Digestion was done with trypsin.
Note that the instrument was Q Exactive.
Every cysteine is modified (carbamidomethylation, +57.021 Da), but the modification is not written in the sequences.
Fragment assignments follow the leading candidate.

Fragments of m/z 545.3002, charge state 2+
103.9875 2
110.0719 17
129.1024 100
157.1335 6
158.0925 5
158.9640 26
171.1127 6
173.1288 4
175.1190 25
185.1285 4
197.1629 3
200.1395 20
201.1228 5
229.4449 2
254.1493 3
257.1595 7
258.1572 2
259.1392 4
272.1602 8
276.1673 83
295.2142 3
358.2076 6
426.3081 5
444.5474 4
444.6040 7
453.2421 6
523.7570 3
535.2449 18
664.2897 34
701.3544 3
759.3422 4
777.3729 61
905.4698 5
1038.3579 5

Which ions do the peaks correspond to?
175.1190 (y1 +R), 276.1673 (y2 +T), 535.2449 (y5 +GSD), 664.2897 (y6 +E), 777.3729 (y7 +L), 905.4698 (y8 +K), 453.2421 (y8(2+)), 185.1285 (b2 +IA), 426.3081 (b4 +KL), 158.0925 (y1-17), 258.1572 (y2-18), 259.1392 (y2-17), 295.2142 (b3-18), 157.1335 (a2), 200.1395 (internal-AK)

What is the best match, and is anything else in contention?
1) IAKLEGSDTR - confident

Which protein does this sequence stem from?
Pyruvate, phosphate dikinase (FUT82_10535, A0AAE6IU69, Treponema phagedenis), residues 401 to 410 (shared; other genes: 1).

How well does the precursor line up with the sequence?
The theoretical value, m/z 545.2986, yields a relative error of +3.0 ppm.